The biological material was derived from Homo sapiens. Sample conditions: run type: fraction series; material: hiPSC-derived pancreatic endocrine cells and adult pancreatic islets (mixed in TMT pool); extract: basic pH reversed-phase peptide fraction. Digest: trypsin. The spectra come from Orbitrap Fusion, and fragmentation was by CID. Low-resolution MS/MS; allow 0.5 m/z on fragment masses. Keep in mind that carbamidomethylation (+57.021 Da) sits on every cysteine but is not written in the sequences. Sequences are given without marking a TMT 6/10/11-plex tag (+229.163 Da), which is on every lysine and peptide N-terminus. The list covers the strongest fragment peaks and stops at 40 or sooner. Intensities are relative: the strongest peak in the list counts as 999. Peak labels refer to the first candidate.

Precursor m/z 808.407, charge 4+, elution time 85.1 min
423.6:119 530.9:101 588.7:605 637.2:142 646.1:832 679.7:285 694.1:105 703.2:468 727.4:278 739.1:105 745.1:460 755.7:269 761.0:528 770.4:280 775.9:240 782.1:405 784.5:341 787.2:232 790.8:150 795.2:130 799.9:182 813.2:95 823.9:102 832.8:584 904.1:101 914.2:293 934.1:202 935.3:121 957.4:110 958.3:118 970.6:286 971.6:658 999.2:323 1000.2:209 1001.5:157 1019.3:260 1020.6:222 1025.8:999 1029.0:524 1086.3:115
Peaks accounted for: y8 999.2, y12²⁺ 727.4, y13²⁺ 755.7, y15²⁺ 832.8, y16²⁺ 914.2, y18²⁺ 1029.0, y19²⁺ 1086.3, y23³⁺ 958.3, b3²⁺ 423.6, b5²⁺ 530.9, b6²⁺ 588.7, b7²⁺ 646.1, b8²⁺ 703.2, b9²⁺ 784.5, b10²⁺ 813.2, b16³⁺ 745.1, y8 13C 1000.2
First choice: EKETNDDNYGPGPSLRPPNVACWR, confident, 99%
Modified residues: only the fixed ones
Matched intensity: 49%
Bonds covered: 11 of 23
Source protein: Protein PRRC2C (PRRC2C, Q9Y520)
Species: Homo sapiens
Precursor neutral mass: 3229.599 Da